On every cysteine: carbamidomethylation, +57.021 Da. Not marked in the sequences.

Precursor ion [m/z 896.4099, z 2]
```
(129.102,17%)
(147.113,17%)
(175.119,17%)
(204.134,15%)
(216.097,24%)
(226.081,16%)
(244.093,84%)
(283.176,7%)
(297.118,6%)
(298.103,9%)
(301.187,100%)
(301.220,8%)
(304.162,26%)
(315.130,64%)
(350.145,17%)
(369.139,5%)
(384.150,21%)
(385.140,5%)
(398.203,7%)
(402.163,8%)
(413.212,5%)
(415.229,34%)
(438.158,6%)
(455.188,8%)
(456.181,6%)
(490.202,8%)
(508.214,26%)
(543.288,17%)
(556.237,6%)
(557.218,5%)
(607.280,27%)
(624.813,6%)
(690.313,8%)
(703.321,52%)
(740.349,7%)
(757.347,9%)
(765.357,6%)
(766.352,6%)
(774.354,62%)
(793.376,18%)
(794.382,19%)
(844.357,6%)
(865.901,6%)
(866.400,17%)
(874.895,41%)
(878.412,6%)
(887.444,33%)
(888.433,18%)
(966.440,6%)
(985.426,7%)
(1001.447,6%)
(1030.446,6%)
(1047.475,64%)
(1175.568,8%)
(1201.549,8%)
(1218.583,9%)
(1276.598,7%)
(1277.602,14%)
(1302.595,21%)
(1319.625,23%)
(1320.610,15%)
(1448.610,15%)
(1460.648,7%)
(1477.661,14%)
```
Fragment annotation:
147.113 → y1 +K
204.134 → y2 +G
301.187 → y3 +P
415.229 → y4 +N
543.288 → y5 +Q
703.321 → y6 +C
774.354 → y7 +A
887.444 → y8 +I
1047.475 → y9 +C
1218.583 → y10 +K(carb)
1319.625 → y11 +T
244.093 → b2 +NE
315.130 → b3 +A
402.163 → b4 +S
129.102 → y1-H2O
283.176 → y3-H2O
398.203 → y4-NH3
1030.446 → y9-NH3
1201.549 → y10-NH3
1302.595 → y11-NH3
1460.648 → y13-NH3
766.352 → y14-NH3²⁺
226.081 → b2-H2O
297.118 → b3-H2O
298.103 → b3-NH3
384.150 → b4-H2O
385.140 → b4-NH3
455.188 → b5-H2O
456.181 → b5-NH3
556.237 → b6-H2O
557.218 → b6-NH3
1001.447 → b9-NH3
216.097 → a2
Putative peptide: NEASATK(carb)CIACQNPGK
Conf.: 0.99
Calculated monoisotopic mass: 1790.8040 Da | Share of listed intensity explained: 66% | Observed mass: 1790.805 Da | Residues whose order the peaks leave open: N1-E2

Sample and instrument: Organism: Homo sapiens. The digestion used trypsin. Fragmentation used: HCD.